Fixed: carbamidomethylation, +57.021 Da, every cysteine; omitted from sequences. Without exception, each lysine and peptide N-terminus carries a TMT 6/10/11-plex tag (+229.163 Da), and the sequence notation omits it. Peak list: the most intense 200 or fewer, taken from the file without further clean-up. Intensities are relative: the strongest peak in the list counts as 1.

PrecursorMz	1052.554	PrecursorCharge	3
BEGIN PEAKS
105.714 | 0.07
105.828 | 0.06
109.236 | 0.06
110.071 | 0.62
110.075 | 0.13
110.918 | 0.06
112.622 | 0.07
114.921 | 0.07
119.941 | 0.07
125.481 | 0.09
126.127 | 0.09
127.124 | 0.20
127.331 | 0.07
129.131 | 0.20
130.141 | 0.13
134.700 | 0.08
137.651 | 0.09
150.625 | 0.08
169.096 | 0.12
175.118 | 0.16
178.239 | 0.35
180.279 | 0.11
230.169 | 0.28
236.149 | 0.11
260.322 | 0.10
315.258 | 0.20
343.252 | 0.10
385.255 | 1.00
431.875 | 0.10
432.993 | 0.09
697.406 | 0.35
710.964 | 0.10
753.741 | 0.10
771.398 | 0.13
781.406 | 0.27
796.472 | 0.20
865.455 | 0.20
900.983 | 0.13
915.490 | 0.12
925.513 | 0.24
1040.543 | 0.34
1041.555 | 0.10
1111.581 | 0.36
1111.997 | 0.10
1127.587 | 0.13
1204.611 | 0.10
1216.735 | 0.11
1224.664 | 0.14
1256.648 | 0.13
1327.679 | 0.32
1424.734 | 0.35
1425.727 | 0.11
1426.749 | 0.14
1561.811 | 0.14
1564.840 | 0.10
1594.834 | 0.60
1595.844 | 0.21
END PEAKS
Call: IGPAEVEN[Deamidated]ALAEHPAVAESAVVSSPDPIR (0.99)
Modified residues: deamidation on N8 | Monoisotopic mass: 3154.6349 Da | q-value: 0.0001 | From protein: medium-chain acyl-CoA ligase (ACSM1, A0ABI7Z394) | Position in protein: 479-507 | Observed mass: 3154.640 Da
Matched peaks: 110.071: immonium H | 126.127: reporter ion | 127.124: reporter ion | 129.131: reporter ion | 130.141: reporter ion | 169.096: int(PA) | 175.118: y1 | 230.169: whole tag | 315.258: a1 | 343.252: b1 | 385.255: y3 | 697.406: b5 | 771.398: y7 | 781.406: b13++ | 796.472: b6 | 865.455: b15++ | 925.513: b7 | 1040.543: b8 | 1041.555: b8 isotope | 1111.581: b9 | 1224.664: b10 | 1256.648: y12 | 1327.679: y13 | 1424.734: b12 | 1425.727: b12 isotope | 1426.749: y14 | 1561.811: b13 | 1594.834: y16 | 1595.844: y16 isotope

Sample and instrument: Sample: Felis catus. Protein digestion was performed with trypsin. The instrument was Orbitrap Fusion Lumos.